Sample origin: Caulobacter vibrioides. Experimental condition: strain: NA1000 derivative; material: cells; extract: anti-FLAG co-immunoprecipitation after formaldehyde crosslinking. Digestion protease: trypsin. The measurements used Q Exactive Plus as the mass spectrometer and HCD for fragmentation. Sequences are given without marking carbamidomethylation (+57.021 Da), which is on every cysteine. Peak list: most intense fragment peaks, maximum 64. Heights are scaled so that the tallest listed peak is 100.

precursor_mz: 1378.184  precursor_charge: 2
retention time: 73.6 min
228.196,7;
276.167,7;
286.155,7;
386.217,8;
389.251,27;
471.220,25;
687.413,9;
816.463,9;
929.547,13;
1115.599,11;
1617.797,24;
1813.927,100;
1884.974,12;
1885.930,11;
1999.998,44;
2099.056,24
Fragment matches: 276.167 is y2 +TR; 389.251 is y3 +L; 687.413 is y6 +NAI; 816.463 is y7 +E; 929.547 is y8 +I; 1115.599 is y10 +AD; 1617.797 is y15; 1813.927 is y17 +PV; 1884.974 is y18 +A; 1999.998 is y19 +D; 2099.056 is y20 +V; 471.220 is b5; 286.155 is internal-WV
Candidates, best first:
#1 DINGAWVDAPVSDQTAADIENAILTR: 0.90
Modified residues: none
Elemental formula: C118H187N33O43
Calculated mass: 2754.3461 Da
Share of listed intensity explained: 92%
Bond coverage: 12 of 25
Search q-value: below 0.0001
Protein match: DUF3576 domain-containing protein (CCNA_03864, A0A0H3CEJ8)
Position in protein: 139-164
Taxon: Caulobacter vibrioides
Residues whose order the peaks leave open: D1-A5, P10-V11, S12-A16, A17-D18, N21-I23, T25-R26